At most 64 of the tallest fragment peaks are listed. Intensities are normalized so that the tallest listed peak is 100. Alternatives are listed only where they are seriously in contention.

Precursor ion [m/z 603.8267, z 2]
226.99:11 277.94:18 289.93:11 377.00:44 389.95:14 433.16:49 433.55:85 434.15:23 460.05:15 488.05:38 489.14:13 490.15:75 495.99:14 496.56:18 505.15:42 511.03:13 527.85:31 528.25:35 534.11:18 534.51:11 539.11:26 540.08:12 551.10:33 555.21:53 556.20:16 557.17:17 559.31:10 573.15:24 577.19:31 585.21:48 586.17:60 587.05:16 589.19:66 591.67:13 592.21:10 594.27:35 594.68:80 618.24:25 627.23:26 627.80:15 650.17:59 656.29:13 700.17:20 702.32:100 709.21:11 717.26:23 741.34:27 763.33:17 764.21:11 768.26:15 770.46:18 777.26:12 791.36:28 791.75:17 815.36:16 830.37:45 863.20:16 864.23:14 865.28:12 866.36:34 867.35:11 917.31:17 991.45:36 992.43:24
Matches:
#1 GGYNIIVLSDR, about even, 50%
#2 GGYNILVLSDR, about even, 50%
Neutral mass: 1205.639 Da
Annotation for the first candidate:
226.99 11 unassigned
277.94 18 b3
289.93 11 y2
377.00 44 y3
389.95 14 unassigned
433.16 49 unassigned
433.55 85 unassigned
434.15 23 unassigned
460.05 15 unassigned
488.05 38 unassigned
489.14 13 unassigned
490.15 75 y4
495.99 14 unassigned
496.56 18 unassigned
505.15 42 b5
511.03 13 unassigned
527.85 31 unassigned
528.25 35 unassigned
534.11 18 unassigned
534.51 11 unassigned
539.11 26 unassigned
540.08 12 unassigned
551.10 33 unassigned
555.21 53 unassigned
556.20 16 unassigned
557.17 17 unassigned
559.31 10 unassigned
573.15 24 unassigned
577.19 31 unassigned
585.21 48 unassigned
586.17 60 unassigned
587.05 16 unassigned
589.19 66 y5
591.67 13 unassigned
592.21 10 unassigned
594.27 35 unassigned
594.68 80 p-H2O²⁺
618.24 25 b6
627.23 26 unassigned
627.80 15 unassigned
650.17 59 unassigned
656.29 13 unassigned
700.17 20 b7-NH3
702.32 100 y6
709.21 11 unassigned
717.26 23 b7
741.34 27 unassigned
763.33 17 unassigned
764.21 11 unassigned
768.26 15 unassigned
770.46 18 unassigned
777.26 12 unassigned
791.36 28 unassigned
791.75 17 unassigned
815.36 16 y7
830.37 45 b8
863.20 16 unassigned
864.23 14 unassigned
865.28 12 unassigned
866.36 34 unassigned
867.35 11 unassigned
917.31 17 b9
991.45 36 unassigned
992.43 24 unassigned

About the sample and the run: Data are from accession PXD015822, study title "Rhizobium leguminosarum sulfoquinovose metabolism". Species sampled: Rhizobium cf. leguminosarum. Recorded for this sample: material: whole cell lysate; treatment: sulfoquinovose. Enzyme used for proteolysis: trypsin. Tandem mass spectra were obtained on LTQ Orbitrap Elite by means of CID fragmentation. The fragment scans are low resolution (about ±0.5 m/z).